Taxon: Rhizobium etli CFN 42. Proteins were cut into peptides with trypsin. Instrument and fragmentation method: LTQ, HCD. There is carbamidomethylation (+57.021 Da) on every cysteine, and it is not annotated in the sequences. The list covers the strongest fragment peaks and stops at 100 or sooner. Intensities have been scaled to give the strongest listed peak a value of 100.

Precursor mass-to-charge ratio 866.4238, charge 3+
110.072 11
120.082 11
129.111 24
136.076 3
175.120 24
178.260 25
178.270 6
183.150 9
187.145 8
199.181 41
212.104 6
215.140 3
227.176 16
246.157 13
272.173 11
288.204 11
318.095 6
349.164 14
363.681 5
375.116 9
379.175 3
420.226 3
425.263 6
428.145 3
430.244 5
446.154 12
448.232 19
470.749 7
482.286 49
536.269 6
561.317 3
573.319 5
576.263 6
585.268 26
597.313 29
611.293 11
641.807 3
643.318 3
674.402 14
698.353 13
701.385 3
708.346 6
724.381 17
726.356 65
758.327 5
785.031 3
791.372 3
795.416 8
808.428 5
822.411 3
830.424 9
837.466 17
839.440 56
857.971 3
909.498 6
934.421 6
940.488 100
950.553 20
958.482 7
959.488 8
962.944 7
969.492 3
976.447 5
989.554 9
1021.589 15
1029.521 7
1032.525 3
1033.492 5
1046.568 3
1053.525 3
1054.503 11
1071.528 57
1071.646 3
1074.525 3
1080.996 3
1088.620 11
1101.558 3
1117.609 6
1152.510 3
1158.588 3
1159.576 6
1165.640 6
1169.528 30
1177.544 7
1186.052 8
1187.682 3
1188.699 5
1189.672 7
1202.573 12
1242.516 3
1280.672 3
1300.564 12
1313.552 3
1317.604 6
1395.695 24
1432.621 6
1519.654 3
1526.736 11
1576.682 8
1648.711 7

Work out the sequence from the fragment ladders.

Taking the precursor at m/z 866.4238 with its charge of 3+, we get a neutral mass of 2596.250 Da.

y-ion ladder, read starting at the C-terminus, from H2O plus a proton (19.018):
y1 175.120: +156.102 = R
y2 288.204: +113.084 = L/I
y3 425.263: +137.059 = H
y4 482.286: +57.023 = G
y5 597.313: +115.027 = D
y6 726.356: +129.043 = E
y7 839.440: +113.084 = L/I
y8 940.488: +101.048 = T
y9 1071.528: +131.040 = M
y10 1202.573: +131.045 = M
y11 1317.604: +115.031 = D
y12 1432.621: +115.017 = D
y13 1519.654: +87.033 = S
y14 1576.682: +57.028 = G
From the last y ion up to MH+: 1020.57 = residues left unassigned

b series, read from the N-terminus, starting from a proton (1.007):
b2 227.176: +226.169 = a gap consistent with L/I + L/I
b 674.402: +447.226 = residues left unassigned
b 837.466: +163.064 = Y
b 950.553: +113.087 = L/I
b 1021.589: +71.036 = A
b 1165.640: +144.051 = a mass that would fit G + S
b 1280.672: +115.032 = D
b 1395.695: +115.023 = D
b 1526.736: +131.041 = M

Reading, N- to C-terminus: <gap 226.169><gap 447.226>YLAGSDDMMTLEDGHLR (unresolved stretches are given as masses). Each L may be isoleucine.

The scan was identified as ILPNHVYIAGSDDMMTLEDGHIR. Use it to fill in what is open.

- IL: calculated 226.168, observed 226.169
- PNHV: calculated 447.223, observed 447.226
Its calculated mass is 2596.241 Da, and the precursor gives 2596.250.

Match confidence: 0.99
Fragment matches:
175.120,y1
288.204,y2
425.263,y3
482.286,y4
597.313,y5
726.356,y6
363.681,y6++
839.440,y7
420.226,y7++
940.488,y8
470.749,y8++
1071.528,y9
536.269,y9++
1202.573,y10
1317.604,y11
1432.621,y12
1519.654,y13
1576.682,y14
1186.052,y21++
227.176,b2
674.402,b6
837.466,b7
950.553,b8
1021.589,b9
1165.640,b11
1280.672,b12
1395.695,b13
698.353,b13++
1526.736,b14
708.346,y6-H2O
822.411,y7-NH3
1053.525,y9-H2O
1054.503,y9-NH3
1300.564,y11-NH3
1177.544,y21-NH3++
199.181,a2
187.145,int TL-CO
212.104,int PN
215.140,int TL
318.095,int SDD
349.164,int PNH
375.116,int GSDD
448.232,int PNHV
611.293,int PNHVY
724.381,int PNHVYI
110.072,imm H
136.076,imm Y